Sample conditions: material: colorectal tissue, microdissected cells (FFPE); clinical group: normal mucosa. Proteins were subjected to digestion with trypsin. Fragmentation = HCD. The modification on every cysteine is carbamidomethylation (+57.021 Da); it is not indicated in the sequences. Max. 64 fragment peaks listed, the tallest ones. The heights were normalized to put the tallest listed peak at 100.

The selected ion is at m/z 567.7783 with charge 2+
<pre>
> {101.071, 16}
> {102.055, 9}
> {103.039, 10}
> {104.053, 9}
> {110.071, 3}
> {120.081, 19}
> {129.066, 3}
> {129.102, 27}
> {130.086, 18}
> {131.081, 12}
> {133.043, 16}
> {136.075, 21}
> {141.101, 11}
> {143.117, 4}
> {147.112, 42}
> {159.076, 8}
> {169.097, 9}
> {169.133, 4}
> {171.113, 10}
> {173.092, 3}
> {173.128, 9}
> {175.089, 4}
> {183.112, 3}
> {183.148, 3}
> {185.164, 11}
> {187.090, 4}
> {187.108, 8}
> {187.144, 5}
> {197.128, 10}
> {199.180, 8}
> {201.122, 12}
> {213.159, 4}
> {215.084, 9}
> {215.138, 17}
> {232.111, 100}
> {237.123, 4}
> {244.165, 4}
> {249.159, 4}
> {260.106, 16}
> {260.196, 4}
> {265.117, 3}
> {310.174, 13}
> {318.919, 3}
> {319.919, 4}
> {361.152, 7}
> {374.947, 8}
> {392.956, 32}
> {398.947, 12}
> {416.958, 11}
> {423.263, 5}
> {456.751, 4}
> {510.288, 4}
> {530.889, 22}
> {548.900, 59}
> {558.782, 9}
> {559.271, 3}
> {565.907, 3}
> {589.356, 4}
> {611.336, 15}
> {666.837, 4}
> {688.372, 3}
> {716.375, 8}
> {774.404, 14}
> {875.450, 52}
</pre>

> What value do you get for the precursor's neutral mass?
1133.542 Da; that is (m/z − 1.00728) times 2.

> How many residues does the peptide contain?
9 amino acid residues.

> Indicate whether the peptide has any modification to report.
No.

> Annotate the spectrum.
147.112 = y1, 310.174 = y2, 423.263 = y3, 510.288 = y4, 611.336 = y5, 774.404 = y6, 875.450 = y7, 260.106 = b2, 361.152 = b3, 129.102 = y1-H2O, 130.086 = y1-NH3, 133.043 = a1, 232.111 = a2, 558.782 = parent-H2O++, 559.271 = parent-NH3++, 173.128 = internal VT-CO, 183.112 = internal VT-H2O, 201.122 = internal VT, 237.123 = internal TY-CO, 265.117 = internal TY, 136.075 = immonium Y

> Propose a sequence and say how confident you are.
CVTYTSLYK (0.99)